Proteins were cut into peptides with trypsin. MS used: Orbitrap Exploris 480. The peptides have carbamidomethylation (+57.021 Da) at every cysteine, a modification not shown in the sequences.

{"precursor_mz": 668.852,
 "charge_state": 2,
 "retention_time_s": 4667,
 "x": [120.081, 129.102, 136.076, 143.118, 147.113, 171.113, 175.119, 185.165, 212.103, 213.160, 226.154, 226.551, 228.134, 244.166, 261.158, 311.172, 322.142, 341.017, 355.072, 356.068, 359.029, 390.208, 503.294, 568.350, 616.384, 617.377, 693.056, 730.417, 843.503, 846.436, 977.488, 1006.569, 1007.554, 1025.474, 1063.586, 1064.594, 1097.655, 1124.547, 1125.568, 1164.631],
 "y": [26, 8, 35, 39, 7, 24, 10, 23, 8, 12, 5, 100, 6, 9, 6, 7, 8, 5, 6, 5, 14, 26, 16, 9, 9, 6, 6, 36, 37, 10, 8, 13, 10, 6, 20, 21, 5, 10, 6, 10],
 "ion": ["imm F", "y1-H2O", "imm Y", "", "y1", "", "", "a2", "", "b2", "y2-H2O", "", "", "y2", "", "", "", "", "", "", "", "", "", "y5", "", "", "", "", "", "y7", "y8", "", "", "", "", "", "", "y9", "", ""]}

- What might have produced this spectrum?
  VLFMDYPNLPK (99%)
Likely interfering peptide: GLTGYLNLISQR (2+), giving b2 = 171.11 | y1 = 175.12 | y3 = 390.21 | y4 = 503.29 | y6 = 730.42 | y7 = 843.50 | y8 = 1006.57 | y9 = 1063.59